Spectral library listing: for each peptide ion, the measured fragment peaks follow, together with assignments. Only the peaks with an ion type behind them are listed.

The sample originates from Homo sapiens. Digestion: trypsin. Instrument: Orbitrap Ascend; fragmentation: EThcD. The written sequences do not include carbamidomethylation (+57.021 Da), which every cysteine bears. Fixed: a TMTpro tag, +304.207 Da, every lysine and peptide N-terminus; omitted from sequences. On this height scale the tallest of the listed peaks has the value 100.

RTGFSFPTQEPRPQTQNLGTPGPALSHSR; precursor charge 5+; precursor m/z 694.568
(435.759,11) (c5++),
(461.249,29) (y9++),
(478.342,100) (c1),
(579.390,42) (c2),
(608.346,17) (c8++),
(636.411,23) (c3),
(672.374,17) (c9++),
(690.965,17) (precursor-H2O^5),
(691.166,25) (precursor-NH3^5),
(691.365,21) (precursor-NH3^5 isotope),
(727.390,15) (c16+++),
(759.888,11) (y15-NH3++),
(760.391,13) (z15++),
(765.404,14) (c17+++),
(783.480,43) (c4),
(785.421,45) (c11++),
(808.419,10) (z8),
(822.106,16) (c19+++),
(870.512,54) (c5),
(888.138,30) (c21+++),
(896.451,24) (z25+++),
(911.998,81) (c13++),
(921.490,18) (y9),
(939.497,33) (c23+++),
(945.474,11) (z26+++),
(950.997,32) (z18++),
(963.177,15) (c24+++),
(964.483,24) (z27+++),
(976.028,25) (c14++),
(998.165,70) (z28+++),
(1005.513,10) (y10-NH3),
(1026.552,11) (c15++),
(1029.882,12) (c26+++),
(1064.042,10) (z20++),
(1064.548,25) (z11+H),
(1075.568,26) (c27+++),
(1090.580,35) (c16++),
(1104.578,22) (c28+++),
(1128.075,14) (z21++),
(1176.623,9) (z12),
(1178.094,12) (y22-NH3++),
(1215.677,17) (c8),
(1290.668,10) (z13),
(1291.674,11) (z13+H),
(1300.658,25) (z24++),
(1301.160,51) (z24++ isotope),
(1343.745,15) (c9),
(1344.175,11) (z25++),
(1344.669,34) (z25++ isotope),
(1408.741,14) (c23++),
(1496.744,12) (z28++),
(1648.840,14) (z16+H)
Probability: 99%

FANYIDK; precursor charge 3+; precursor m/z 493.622
(136.076,26) (imm Y),
(424.288,2) (a1),
(435.302,6) (z1),
(451.320,18) (y1),
(469.310,34) (c1),
(523.319,4) (b2),
(540.346,15) (c2),
(550.328,7) (z2),
(566.347,100) (y2),
(637.362,36) (b3),
(654.389,57) (c3),
(663.411,7) (z3),
(679.430,13) (y3),
(772.429,4) (a4),
(800.426,47) (b4),
(817.452,17) (c4),
(825.474,2) (y4-NH3),
(826.476,43) (z4),
(842.493,3) (y4),
(913.512,2) (b5),
(930.536,67) (c5),
(940.517,15) (z5),
(956.538,5) (y5),
(1011.556,34) (z6),
(1027.572,12) (y6),
(1045.564,24) (c6)
Probability: 99%

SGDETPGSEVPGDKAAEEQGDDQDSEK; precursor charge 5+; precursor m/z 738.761
(451.320,29) (y1),
(466.294,29) (c2),
(470.224,10) (internal-PGSEV),
(580.363,13) (y2),
(581.321,27) (c3),
(599.281,9) (y8++),
(651.374,10) (z3),
(667.394,15) (y3),
(693.336,13) (b4),
(710.363,68) (c4),
(782.422,13) (y4),
(794.384,51) (b5),
(809.730,100) (y17+++),
(827.871,11) (y12++),
(837.418,10) (z18+++),
(842.752,12) (y18+++),
(885.768,14) (y19+++),
(894.460,10) (z5),
(965.488,15) (c7),
(966.133,31) (y22+++),
(994.479,33) (z23+++),
(1009.486,10) (z6),
(1037.491,12) (z24+++),
(1052.518,21) (c8),
(1075.838,18) (z25+++),
(1100.182,14) (y26+++),
(1191.594,13) (c18++),
(1263.608,23) (b10),
(1320.143,9) (z19++),
(1341.651,11) (c21++)
Probability: 99%

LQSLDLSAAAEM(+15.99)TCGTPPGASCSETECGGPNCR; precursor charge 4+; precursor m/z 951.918
(435.323,7) (c1),
(546.246,8) (y4),
(546.356,5) (b2),
(563.383,10) (c2),
(588.256,7) (z5+H),
(603.265,7) (y5),
(650.416,12) (c3),
(660.288,9) (y6),
(763.499,7) (c4),
(820.317,16) (y7),
(918.357,100) (y17++),
(949.361,5) (y8),
(974.583,6) (b6),
(997.392,10) (y19++),
(1034.391,5) (z9),
(1035.397,5) (z9+H),
(1050.405,8) (y9),
(1077.407,5) (y20++),
(1127.930,7) (y21++),
(1132.651,6) (b8),
(1149.681,6) (c8),
(1203.690,13) (b9),
(1274.726,12) (b10),
(1291.757,7) (c10),
(1403.769,5) (b11),
(1420.797,5) (c11),
(1513.544,4) (y13),
(1569.564,4) (z14+H),
(1578.635,4) (z30++),
(1622.152,8) (z31++),
(1835.701,10) (y17),
(1969.954,32) (b16)
Probability: 99%

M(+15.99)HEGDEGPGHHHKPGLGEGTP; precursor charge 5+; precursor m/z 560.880
(116.071,40) (y1),
(359.678,13) (b3++),
(469.276,31) (c1),
(518.737,18) (c6++),
(553.586,35) (c12+++),
(557.477,100) (precursor-NH3^5),
(606.335,35) (c2),
(624.287,42) (c9++),
(709.384,21) (z11++),
(749.044,21) (c15+++),
(761.345,41) (c11++),
(777.913,16) (z12++),
(778.417,23) (z12++ isotope),
(786.737,27) (c16+++),
(805.744,42) (c17+++),
(829.873,50) (c12++),
(883.460,21) (z15++),
(883.965,43) (z15++ isotope),
(947.983,26) (z16++),
(1036.471,34) (c6),
(1144.654,23) (z9+H)
Probability: 95%

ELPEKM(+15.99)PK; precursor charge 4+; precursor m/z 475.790
(274.690,15) (y2++),
(348.209,14) (y3++),
(451.283,74) (c1),
(459.791,34) (precursor-CH4SO++++),
(460.041,18) (precursor-CH4SO++++ isotope),
(547.339,49) (b2),
(548.372,90) (y2),
(556.349,21) (z4++),
(603.373,69) (b5++),
(611.885,100) (c5++),
(661.418,52) (c3),
(676.888,50) (b6++),
(677.403,16) (y6++),
(680.394,12) (z3+H),
(725.936,15) (z7++),
(733.932,12) (c7++),
(790.458,51) (c4),
(1112.696,11) (z4+H),
(1222.763,19) (c5),
(1223.764,22) (c5 isotope),
(1450.869,17) (z7),
(1451.877,23) (z7+H)
Probability: 99%